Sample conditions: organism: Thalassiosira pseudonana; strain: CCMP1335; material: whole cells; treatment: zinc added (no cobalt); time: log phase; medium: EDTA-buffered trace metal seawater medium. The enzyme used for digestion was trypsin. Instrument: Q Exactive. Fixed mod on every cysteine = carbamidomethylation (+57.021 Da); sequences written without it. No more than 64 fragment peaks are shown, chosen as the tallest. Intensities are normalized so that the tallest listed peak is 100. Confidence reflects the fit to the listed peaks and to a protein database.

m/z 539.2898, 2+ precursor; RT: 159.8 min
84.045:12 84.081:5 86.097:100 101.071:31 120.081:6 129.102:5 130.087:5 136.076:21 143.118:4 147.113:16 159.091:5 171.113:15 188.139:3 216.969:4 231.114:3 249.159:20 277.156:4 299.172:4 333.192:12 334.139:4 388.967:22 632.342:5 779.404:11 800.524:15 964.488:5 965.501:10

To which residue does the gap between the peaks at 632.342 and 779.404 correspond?
Peak-to-peak difference 147.062; matches phenylalanine (F), residue mass 147.068.

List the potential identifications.
LGQFADLWK
Probability correct: 99%

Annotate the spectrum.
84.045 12 imm. Q-NH3
84.081 5 imm. K-NH3
86.097 100 imm. L/I
101.071 31 imm. Q
120.081 6 imm. F
129.102 5 y1-H2O
130.087 5 y1-NH3
136.076 21 ?
143.118 4 a2
147.113 16 y1
159.091 5 imm. W
171.113 15 b2
188.139 3 ?
216.969 4 ?
231.114 3 ?
249.159 20 ?
277.156 4 ?
299.172 4 b3
333.192 12 y2
334.139 4 int(FAD)
388.967 22 ?
632.342 5 y5
779.404 11 y6
800.524 15 ?
964.488 5 y8
965.501 10 ?

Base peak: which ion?
Identity of m/z 86.097: imm. L/I - the immonium ion of leucine or isoleucine.

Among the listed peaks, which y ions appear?
y1, y2, y5, y6 and y8.